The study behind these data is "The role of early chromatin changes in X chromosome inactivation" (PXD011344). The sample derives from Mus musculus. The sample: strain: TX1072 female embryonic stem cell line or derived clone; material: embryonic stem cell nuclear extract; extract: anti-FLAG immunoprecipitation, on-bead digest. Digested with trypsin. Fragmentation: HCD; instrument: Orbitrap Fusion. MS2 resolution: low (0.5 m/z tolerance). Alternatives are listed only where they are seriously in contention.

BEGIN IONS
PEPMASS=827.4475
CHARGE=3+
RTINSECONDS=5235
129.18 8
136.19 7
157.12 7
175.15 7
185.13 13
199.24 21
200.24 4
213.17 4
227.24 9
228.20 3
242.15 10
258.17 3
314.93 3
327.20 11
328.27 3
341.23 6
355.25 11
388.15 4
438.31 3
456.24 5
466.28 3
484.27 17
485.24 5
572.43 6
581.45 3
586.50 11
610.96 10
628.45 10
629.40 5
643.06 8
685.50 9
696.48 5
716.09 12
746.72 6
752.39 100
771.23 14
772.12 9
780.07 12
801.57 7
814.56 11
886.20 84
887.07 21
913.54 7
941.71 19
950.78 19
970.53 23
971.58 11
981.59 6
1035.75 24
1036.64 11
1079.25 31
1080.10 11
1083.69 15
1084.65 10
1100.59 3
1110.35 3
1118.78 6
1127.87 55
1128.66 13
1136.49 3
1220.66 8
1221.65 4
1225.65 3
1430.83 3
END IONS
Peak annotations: y1 at 175.15 | y5 at 628.45 | y5^2+ at 314.93 | y6 at 685.50 | y7 at 814.56 | y8 at 913.54 | y9 at 970.53 | y10 at 1083.69 | y11 at 1220.66 | y11^2+ at 610.96 | y13 at 1430.83 | y13^2+ at 716.09 | y14^2+ at 780.07 | y16^2+ at 886.20 | y17^2+ at 950.78 | y19^2+ at 1035.75 | y20^2+ at 1079.25 | y21^2+ at 1127.87 | y21^3+ at 752.39 | b2 at 227.24 | b6 at 581.45 | y1-18 at 157.12 | y14-18^2+ at 771.23 | y17-18^2+ at 941.71 | y21-18^2+ at 1118.78 | a2 at 199.24 | y5 iso1 at 629.40 | y9 iso1 at 971.58 | y10 iso1 at 1084.65 | y11 iso1 at 1221.65
Assignment: LLPSGLEPDQPLHLGVEGGPLWR, confident
Elemental formula: C114H178N30O32
Theoretical neutral mass: 2479.3223 Da
Precursor error: -0.7 ppm
Explained intensity: 69%
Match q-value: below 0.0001
Species: Mus musculus